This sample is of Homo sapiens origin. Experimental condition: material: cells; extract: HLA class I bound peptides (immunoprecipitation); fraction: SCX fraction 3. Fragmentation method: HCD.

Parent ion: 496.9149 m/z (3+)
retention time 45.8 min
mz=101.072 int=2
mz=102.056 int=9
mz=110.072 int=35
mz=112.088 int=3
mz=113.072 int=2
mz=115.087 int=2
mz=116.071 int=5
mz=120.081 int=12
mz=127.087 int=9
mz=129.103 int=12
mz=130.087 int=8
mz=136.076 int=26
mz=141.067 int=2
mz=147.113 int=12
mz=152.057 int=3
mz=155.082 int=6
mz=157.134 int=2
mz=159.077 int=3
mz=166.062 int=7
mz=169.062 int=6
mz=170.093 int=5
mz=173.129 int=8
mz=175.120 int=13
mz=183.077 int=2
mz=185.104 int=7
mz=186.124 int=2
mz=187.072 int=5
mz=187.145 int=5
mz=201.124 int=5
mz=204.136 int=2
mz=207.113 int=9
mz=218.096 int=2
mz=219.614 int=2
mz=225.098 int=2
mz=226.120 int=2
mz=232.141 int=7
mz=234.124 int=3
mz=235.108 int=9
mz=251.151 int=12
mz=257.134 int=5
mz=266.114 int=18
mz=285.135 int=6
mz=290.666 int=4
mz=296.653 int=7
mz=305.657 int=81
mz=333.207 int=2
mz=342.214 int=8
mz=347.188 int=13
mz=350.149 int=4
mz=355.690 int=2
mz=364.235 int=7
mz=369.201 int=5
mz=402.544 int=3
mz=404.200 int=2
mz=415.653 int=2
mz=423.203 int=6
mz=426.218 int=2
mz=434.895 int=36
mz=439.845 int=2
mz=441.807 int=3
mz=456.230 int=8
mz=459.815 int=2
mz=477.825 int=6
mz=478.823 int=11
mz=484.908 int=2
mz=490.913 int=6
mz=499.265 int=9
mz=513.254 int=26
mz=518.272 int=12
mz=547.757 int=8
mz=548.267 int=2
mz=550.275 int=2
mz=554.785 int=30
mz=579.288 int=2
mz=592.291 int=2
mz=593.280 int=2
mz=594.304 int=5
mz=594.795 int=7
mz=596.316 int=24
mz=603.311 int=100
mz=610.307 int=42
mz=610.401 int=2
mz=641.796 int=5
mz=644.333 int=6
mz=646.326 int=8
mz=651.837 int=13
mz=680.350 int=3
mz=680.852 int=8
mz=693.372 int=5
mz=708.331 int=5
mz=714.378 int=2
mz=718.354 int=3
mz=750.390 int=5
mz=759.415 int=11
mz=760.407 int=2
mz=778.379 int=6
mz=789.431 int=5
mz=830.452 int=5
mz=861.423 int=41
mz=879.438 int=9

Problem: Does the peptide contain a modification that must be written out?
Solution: No, none.

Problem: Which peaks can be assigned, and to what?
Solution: 175.12 -> y_1, 232.14 -> y_2, 369.20 -> y_3, 185.10 -> y_3^2+, 456.23 -> y_4, 513.25 -> y_5, 257.13 -> y_5^2+, 610.31 -> y_6, 305.66 -> y_6^2+, 554.79 -> y_11^2+, 603.31 -> y_12^2+, 402.54 -> y_12^3+, 651.84 -> y_13^2+, 434.90 -> y_13^3+, 680.35 -> y_14^2+, 187.07 -> b_2, 879.44 -> b_9, 219.61 -> y_4-H2O^2+, 592.29 -> y_6-H2O, 593.28 -> y_6-NH3, 296.65 -> y_6-H2O^2+, 594.30 -> y_12-H2O^2+, 594.80 -> y_12-NH3^2+, 169.06 -> b_2-H2O, 266.11 -> b_3-H2O, 861.42 -> b_9-H2O, 102.06 -> a_1, 159.08 -> a_2, 490.91 -> p-H2O^3+, 127.09 -> int(GP-CO), 155.08 -> int(GP), 225.10 -> int(SH), 596.32 -> int(PGLRGD), 110.07 -> imm. H, 112.09 -> imm. R-NH3

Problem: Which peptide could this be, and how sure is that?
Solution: EGPPGLRGDPGSHGR
Match confidence: confident, 99%